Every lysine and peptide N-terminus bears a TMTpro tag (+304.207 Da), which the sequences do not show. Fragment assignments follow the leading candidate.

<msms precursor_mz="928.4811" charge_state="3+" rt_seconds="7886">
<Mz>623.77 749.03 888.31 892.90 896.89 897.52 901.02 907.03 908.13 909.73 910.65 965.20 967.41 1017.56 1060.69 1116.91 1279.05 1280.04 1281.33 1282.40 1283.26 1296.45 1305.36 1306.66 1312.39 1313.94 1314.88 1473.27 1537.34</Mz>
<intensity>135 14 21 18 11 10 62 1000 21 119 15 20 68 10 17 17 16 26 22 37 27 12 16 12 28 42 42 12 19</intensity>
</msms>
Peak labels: 623.77: y(12)²⁺, 909.73: y(18)²⁺, 967.41: y(19)²⁺, 888.31: y(8)-NH3, 1281.33: a(10)
Call: M[+15.9949]VIADDSGLSIDNLGGRPGVYSAR (90%)
Modified residues: oxidation on M1; Calculated mass: 2782.4244 Da; Error: -1.1 ppm; Bonds covered: 3 of 23; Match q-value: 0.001; Precursor neutral mass: 2782.421 Da; Residues whose order the peaks leave open: M1-D5, S7-D12, N13-R24

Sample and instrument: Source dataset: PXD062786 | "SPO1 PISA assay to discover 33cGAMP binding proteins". Derived from Bacillus phage SPO1. Sample details: material: phage-infected cell lysate; extract: soluble protein after heat treatment (PISA); multiplexed conditions: buffer control, 3′3′-cGAMP 200 µM, 3′3′-cGG 200 µM; heat gradient 48–58 °C. Digested with trypsin. Instrument and fragmentation method: Orbitrap Eclipse, CID. Fragment masses are of low resolution, good to about 0.5 m/z.